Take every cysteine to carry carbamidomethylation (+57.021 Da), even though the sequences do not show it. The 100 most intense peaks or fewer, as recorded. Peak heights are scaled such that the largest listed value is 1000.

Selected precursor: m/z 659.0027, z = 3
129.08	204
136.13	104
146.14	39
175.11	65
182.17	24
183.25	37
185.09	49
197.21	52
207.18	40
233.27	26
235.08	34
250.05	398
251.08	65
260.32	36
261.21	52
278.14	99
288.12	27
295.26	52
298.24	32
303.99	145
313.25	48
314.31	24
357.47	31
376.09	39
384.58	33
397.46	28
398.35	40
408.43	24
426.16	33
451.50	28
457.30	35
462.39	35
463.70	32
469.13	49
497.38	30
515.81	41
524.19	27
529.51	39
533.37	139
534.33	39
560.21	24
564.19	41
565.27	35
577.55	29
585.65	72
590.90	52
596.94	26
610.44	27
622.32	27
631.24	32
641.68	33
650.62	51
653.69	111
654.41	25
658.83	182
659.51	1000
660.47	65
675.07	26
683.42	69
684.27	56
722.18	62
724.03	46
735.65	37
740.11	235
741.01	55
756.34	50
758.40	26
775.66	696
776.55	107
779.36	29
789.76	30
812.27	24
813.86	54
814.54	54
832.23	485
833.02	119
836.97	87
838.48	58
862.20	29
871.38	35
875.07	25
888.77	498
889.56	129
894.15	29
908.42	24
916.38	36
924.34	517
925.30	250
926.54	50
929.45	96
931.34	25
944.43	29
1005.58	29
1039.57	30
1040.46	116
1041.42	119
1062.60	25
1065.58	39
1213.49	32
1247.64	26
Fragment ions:
y1: 175.11
y2: 303.99
y8: 1065.58
y8++: 533.37
y9++: 590.90
y11++: 683.42
y12++: 740.11
y13++: 775.66
y14++: 832.23
y15++: 888.77
y16++: 924.34
b3: 313.25
b5: 497.38
b6: 610.44
b10: 1039.57
b2-H2O: 182.17
b3-H2O: 295.26
Rank 1: KALLAIANDESREMEER [99%]
Chemical formula: C81H139N25O30S | Theoretical neutral mass: 1973.9840 Da | Share of listed intensity explained: 36% | Cleavages seen: 11 of 16 | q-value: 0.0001 | Organism: Methylorubrum extorquens | Measured neutral mass: 1973.986 Da | Order not shown by the fragments: A7-N8, S11-E15

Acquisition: Taxon: Methylorubrum extorquens PA1. Protease for the digest: trypsin. Setup: Orbitrap Fusion, HCD. Low-resolution MS/MS; allow 0.5 m/z on fragment masses.